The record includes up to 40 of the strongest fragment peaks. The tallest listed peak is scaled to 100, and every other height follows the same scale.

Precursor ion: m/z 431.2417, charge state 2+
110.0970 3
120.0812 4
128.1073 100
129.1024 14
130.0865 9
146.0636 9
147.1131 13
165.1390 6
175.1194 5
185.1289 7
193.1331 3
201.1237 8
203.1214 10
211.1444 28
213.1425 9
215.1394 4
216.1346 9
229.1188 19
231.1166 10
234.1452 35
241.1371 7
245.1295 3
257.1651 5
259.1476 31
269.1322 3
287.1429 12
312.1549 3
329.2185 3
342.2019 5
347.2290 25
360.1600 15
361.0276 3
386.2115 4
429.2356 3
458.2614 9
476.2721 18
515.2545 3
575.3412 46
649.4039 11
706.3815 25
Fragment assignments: 147.1131 is y1, 234.1452 is y2, 347.2290 is y3, 476.2721 is y4, 575.3412 is y5, 706.3815 is y6, 287.1429 is b2, 386.2115 is b3, 515.2545 is b4, 129.1024 is y1-H2O, 130.0865 is y1-NH3, 216.1346 is y2-H2O, 329.2185 is y3-H2O, 458.2614 is y4-H2O, 269.1322 is b2-H2O, 128.1073 is a1, 259.1476 is a2, 201.1237 is LS internal, 203.1214 is MV-CO internal, 229.1188 is VE internal, 231.1166 is MV internal, 342.2019 is VEL internal, 360.1600 is MVE internal, 429.2356 is VELS internal
Interpretation: [+42.0106]-LMVELSK (strong)
PTMs: acetylation on the N-terminus
Calculated mass: 860.4677 Da
Precursor error: +1.3 ppm
Cleavages seen: 6 of 6
Source protein: T-complex protein 1 subunit epsilon (CCT5, P48643)
Neutral mass: 860.469 Da
Residues the ladder does not order: none

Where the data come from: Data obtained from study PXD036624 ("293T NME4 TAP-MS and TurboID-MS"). Derived from Homo sapiens. Experimental condition: strain: HEK293T; material: cells; treatment: bait: NME4. Digestion enzyme: trypsin. Instrument and fragmentation method: Q Exactive HF, HCD.